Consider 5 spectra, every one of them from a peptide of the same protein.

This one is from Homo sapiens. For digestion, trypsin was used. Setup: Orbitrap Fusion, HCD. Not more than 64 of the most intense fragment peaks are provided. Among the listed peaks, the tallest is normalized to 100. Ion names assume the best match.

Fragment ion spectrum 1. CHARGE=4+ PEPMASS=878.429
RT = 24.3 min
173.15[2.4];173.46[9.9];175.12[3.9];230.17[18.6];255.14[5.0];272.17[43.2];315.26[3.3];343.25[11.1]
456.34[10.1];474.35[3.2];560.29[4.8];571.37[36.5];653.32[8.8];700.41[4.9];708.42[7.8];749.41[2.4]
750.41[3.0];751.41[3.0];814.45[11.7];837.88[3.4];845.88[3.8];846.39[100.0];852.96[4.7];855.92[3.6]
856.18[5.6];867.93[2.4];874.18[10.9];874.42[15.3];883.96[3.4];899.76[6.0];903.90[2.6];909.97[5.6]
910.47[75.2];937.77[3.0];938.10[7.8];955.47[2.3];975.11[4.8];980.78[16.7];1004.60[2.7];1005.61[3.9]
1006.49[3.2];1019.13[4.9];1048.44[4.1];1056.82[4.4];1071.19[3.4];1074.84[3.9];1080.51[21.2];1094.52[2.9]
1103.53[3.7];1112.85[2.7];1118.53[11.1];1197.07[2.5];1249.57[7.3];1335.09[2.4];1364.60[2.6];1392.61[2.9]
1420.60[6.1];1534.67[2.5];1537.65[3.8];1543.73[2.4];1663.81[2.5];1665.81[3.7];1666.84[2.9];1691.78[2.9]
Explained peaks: y1 at 175.12; tag ion at 230.17; y2-NH3 at 255.14; y2 at 272.17; a1 at 315.26; b1 at 343.25; b2 at 456.34; y7(2+) at 560.29; b3 at 571.37; y9(2+) at 653.32; b4 at 700.41; b8(2+) at 708.42; b5 at 814.45; y12-NH3(2+) at 837.88; y12(2+) at 846.39; b10(2+) at 852.96; precursor-NH3(4+) at 874.18; precursor-NH3(4+) 13C at 874.42; y18(3+) at 899.76; y13(2+) at 903.90; b11(2+) at 910.47; y19(3+) at 937.77; y19(3+) 13C at 938.10; y20(3+) at 980.78; int(PFK[+229.1629]C[+57.0215]ED) at 1006.49; y21(3+) at 1019.13; y15(2+) at 1048.44; y22(3+) at 1056.82; b21(3+) at 1080.51; b14(2+) at 1103.53; y12 at 1691.78
Likeliest peptide: [+229.1629]-LLN[+0.9840]ENPFK[+229.1629]C[+57.0215]EDPC[+57.0215]EGENK[+229.1629]C[+57.0215]SEPR (confidence 99%)

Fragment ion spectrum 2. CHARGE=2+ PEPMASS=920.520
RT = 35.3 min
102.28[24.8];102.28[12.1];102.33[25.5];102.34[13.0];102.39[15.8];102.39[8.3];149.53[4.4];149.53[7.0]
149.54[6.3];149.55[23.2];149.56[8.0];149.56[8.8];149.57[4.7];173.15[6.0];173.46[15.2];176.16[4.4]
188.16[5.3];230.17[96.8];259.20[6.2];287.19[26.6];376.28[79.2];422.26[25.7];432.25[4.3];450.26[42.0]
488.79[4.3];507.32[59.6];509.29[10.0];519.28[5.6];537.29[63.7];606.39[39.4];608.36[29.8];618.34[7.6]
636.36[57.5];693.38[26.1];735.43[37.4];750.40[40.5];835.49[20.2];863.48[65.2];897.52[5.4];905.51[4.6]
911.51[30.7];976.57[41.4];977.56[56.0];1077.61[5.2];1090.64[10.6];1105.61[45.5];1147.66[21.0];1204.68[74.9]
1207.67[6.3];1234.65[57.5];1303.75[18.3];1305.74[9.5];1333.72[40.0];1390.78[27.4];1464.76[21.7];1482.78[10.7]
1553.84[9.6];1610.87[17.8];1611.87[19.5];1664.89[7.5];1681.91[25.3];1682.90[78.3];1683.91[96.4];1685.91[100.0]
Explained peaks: tag ion at 230.17; a1 at 259.20; b1 at 287.19; y1 at 376.28; a2 at 422.26; b2-H2O at 432.25; b2 at 450.26; y2 at 507.32; a3 at 509.29; b3-H2O at 519.28; b3 at 537.29; y3 at 606.39; a4 at 608.36; b4-H2O at 618.34; b4 at 636.36; b5 at 693.38; y4 at 735.43; b6 at 750.40; a7 at 835.49; b7 at 863.48; precursor-H2O(2+) at 911.51; b8 at 976.57; y6 at 977.56; a9 at 1077.61; y7 at 1090.64; b9 at 1105.61; y8 at 1147.66; y9 at 1204.68; b10 at 1234.65; y10 at 1303.75; b11 at 1333.72; y11 at 1390.78; b12 at 1464.76; y12 at 1553.84
Likeliest peptide: [+229.1629]-GYSVGGLLQ[+0.9840]EVMK[+229.1629] (confidence 99%)

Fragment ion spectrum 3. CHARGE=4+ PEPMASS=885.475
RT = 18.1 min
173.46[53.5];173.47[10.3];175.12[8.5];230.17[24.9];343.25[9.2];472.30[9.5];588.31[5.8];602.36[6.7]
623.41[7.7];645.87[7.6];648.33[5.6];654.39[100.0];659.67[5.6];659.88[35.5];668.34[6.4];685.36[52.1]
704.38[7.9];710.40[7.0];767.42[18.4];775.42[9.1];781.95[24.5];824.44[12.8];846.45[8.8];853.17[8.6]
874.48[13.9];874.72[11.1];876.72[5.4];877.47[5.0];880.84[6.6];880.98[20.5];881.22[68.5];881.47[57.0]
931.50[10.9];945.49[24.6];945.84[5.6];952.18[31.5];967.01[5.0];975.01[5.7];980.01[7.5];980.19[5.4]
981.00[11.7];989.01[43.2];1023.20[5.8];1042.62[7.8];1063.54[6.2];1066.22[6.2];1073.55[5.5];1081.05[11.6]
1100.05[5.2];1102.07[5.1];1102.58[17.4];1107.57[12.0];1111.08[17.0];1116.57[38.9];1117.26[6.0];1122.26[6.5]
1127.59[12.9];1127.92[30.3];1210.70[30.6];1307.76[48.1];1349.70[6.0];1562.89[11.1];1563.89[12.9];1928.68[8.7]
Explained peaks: y1 at 175.12; tag ion at 230.17; b1 at 343.25; b2 at 472.30; y5 at 588.31; b7(2+) at 602.36; int(PPAK[+229.1629]) at 623.41; y10-NH3(2+) at 645.87; y10(2+) at 654.39; b8(2+) at 659.88; y6-NH3 at 668.34; y6 at 685.36; b4 at 704.38; b9(2+) at 710.40; b10(2+) at 767.42; b5 at 775.42; y13(2+) at 781.95; b11(2+) at 824.44; b6 at 846.45; precursor-H2O(4+) at 880.98; precursor-NH3(4+) at 881.22; b12(2+) at 881.47; b13(2+) at 945.49; y23(3+) at 945.84; b21(3+) at 952.18; b14-H2O(2+) at 980.01; b14(2+) at 989.01; y25(3+) at 1023.20; y7 at 1042.62; y26(3+) at 1066.22; b16(2+) at 1081.05; y19-H2O(2+) at 1102.07; b17-H2O(2+) at 1107.57; y19(2+) at 1111.08; b17(2+) at 1116.57; b26(3+) at 1122.26; y9 at 1210.70; y10 at 1307.76; y13 at 1562.89; y13 13C at 1563.89
Likeliest peptide: [+229.1629]-LEMTAAK[+229.1629]N[+0.9840]TNNNQSPSAPPAK[+229.1629]PPSTQR (confidence 99%)

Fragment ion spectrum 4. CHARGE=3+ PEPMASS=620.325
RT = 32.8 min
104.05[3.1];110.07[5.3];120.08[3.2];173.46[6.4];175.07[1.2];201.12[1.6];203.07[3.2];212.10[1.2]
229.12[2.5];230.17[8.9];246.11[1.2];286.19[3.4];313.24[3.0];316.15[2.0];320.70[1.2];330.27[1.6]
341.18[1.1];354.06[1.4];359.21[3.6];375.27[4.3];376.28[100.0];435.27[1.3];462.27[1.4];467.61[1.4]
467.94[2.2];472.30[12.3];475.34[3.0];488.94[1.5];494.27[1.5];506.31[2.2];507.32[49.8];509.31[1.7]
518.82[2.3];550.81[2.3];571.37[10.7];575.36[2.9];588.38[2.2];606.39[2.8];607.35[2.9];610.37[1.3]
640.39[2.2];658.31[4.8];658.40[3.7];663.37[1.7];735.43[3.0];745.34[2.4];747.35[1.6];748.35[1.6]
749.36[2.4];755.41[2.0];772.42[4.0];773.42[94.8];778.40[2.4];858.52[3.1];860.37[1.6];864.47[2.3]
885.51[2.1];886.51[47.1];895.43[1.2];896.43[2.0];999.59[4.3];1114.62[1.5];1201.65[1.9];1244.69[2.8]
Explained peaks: imm(M) at 104.05; int(SD-CO) at 175.07; int(DL-CO) at 201.12; int(SD) at 203.07; int(DL) at 229.12; tag ion at 230.17; int(SDL) at 316.15; int(DSC[+47.9847]) at 354.06; b1 at 359.21; y1 at 376.28; b2 at 472.30; y2 at 507.32; b3 at 571.37; b4-H2O at 640.39; y3 at 658.31; b4 at 658.40; y4 at 745.34; b5-H2O at 755.41; b5 at 773.42; a6 at 858.52; y5 at 860.37; b6 at 886.51; b7 at 999.59; b8 at 1114.62; b9 at 1201.65
Likeliest peptide: [+229.1629]-EIVSDLIDSC[+47.9847]MK[+229.1629] (confidence 90%)

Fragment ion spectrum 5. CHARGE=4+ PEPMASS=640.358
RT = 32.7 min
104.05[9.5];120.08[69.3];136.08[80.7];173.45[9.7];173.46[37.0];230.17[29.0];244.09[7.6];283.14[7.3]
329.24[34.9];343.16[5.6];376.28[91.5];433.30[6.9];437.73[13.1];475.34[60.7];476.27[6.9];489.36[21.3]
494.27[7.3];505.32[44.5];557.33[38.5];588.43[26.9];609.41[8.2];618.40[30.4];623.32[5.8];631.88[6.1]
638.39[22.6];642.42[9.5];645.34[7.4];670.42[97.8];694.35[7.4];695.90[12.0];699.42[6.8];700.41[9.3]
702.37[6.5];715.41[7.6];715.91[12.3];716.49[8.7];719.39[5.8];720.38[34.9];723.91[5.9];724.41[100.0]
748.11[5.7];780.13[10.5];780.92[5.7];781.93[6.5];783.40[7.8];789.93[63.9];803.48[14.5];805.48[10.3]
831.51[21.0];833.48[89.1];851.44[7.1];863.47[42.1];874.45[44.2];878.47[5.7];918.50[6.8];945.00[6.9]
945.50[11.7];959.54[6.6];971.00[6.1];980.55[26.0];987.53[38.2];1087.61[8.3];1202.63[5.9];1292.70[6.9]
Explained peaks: imm(M) at 104.05; imm(F) at 120.08; imm(Y) at 136.08; tag ion at 230.17; b1 at 329.24; y1 at 376.28; y2 at 505.32; b3 at 557.33; y3 at 618.40; y7(2+) at 638.39; a4 at 642.42; int(GDK[+229.1629]D) at 645.34; b4 at 670.42; y8(2+) at 695.90; y9-H2O(2+) at 715.41; y9-H2O(2+) 13C at 715.91; y9(2+) at 724.41; y10-H2O(2+) at 780.92; y10(2+) at 789.93; y5 at 803.48; a5 at 805.48; b5 at 833.48; y11(2+) at 863.47; b11(2+) at 878.47; y6 at 918.50; y12(2+) at 945.00; y12(2+) 13C at 945.50; b13(2+) at 971.00; b6 at 980.55
Likeliest peptide: [+229.1629]-VPMLYFMGDK[+229.1629]DGQLEK[+229.1629] (confidence 99%)

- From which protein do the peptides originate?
  A-kinase anchor protein 4 (AKAP4, Q5JQC9).

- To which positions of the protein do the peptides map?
  LEMTAAKNTNNNQSPSAPPAKPPSTQR (177-203), EIVSDLIDSCMK (377-388), LLNENPFKCEDPCEGENKCSEPR (637-659), VPMLYFMGDKDGQLEK (788-803), GYSVGGLLQEVMK (815-827).

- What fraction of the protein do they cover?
  Residues covered: 91; residues in the protein: 854; coverage: 11%.